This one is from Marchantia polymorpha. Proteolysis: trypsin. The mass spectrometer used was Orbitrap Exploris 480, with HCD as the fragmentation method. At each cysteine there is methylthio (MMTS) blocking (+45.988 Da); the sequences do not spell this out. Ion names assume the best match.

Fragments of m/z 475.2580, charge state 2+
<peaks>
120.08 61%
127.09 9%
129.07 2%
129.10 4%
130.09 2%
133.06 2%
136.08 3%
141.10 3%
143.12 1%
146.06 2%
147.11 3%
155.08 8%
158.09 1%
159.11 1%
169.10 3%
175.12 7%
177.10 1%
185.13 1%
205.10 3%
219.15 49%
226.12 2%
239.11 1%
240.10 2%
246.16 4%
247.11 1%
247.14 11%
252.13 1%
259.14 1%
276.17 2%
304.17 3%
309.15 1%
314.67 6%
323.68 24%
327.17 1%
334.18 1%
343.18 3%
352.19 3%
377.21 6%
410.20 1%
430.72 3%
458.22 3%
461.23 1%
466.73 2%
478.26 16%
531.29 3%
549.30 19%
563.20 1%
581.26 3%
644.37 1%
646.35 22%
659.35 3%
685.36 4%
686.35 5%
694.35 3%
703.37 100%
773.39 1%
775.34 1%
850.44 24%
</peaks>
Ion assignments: 175.12 = y1 +R, 276.17 = y2 +T, 377.21 = y3 +T, 478.26 = y4 +T, 549.30 = y5 +A, 646.35 = y6 +P, 323.68 = y6++, 703.37 = y7 +G, 352.19 = y7++, 850.44 = y8 +F, 247.14 = b2 +VF, 304.17 = b3 +G, 158.09 = y1-NH3, 259.14 = y2-NH3, 461.23 = y4-NH3, 531.29 = y5-H2O, 314.67 = y6-H2O++, 685.36 = y7-H2O, 686.35 = y7-NH3, 343.18 = y7-H2O++, 219.15 = a2, 127.09 = int. GP-CO, 141.10 = int. PA-CO, 155.08 = int. GP, 169.10 = int. PA, 177.10 = int. FG-CO, 205.10 = int. FG, 226.12 = int. GPA, 327.17 = int. GPAT, 120.08 = imm F
First choice: VFGPATTTR 99%
Precursor mass error: -1.5 ppm
Bonds covered: 8 of 8
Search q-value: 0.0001
Order taken from the database: none